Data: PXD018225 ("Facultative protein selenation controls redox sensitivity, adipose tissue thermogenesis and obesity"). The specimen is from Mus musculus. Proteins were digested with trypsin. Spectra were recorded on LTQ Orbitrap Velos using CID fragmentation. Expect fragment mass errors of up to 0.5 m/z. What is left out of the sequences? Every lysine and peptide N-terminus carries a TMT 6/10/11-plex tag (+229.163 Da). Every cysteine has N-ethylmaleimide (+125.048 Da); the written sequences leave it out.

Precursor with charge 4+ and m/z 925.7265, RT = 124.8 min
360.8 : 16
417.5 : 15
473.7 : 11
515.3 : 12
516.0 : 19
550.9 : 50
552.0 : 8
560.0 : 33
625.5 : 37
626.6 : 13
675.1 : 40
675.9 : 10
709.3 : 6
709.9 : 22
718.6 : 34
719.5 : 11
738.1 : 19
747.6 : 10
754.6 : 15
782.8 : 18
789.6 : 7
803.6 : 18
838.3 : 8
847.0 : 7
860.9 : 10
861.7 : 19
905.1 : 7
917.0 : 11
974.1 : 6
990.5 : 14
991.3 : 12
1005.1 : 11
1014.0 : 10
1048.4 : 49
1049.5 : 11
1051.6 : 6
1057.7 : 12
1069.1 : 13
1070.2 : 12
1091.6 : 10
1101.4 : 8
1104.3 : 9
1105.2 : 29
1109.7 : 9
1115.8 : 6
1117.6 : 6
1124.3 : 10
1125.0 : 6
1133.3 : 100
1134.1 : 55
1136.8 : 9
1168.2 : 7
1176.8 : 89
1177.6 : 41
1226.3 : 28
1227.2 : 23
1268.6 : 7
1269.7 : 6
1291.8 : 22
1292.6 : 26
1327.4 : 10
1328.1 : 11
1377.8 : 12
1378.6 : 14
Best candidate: AHGPQLLTAMVSGLDDGDEPHSPVALEAMVGLSR
Match confidence: 0.99
Modifications: only the fixed ones; Chemical formula: C156[13C]4H260N43[15N]O52S2; Theoretical neutral mass: 3698.8599 Da; Error: +4.6 ppm; Explained intensity: 49%; Cleavages seen: 15 of 33; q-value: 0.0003; Organism: Mus musculus
Assigned peaks:
  1133.3 y22++
  1176.8 y23++
  1048.4 y20++
  675.1 b11++
  625.5 b10++
  718.6 b12++
  560.0 b9++
  1226.3 y24++
  1291.8 y25++
  803.6 b14++
  360.8 b5++
  417.5 b6++
  990.5 y19++
  1069.1 b19++
  1377.8 y27++
  1328.1 b24++
  473.7 b7++
  1124.3 y22-H2O++
  1327.4 y26++
  1104.3 y21++
  847.0 y16++
  1117.6 b20++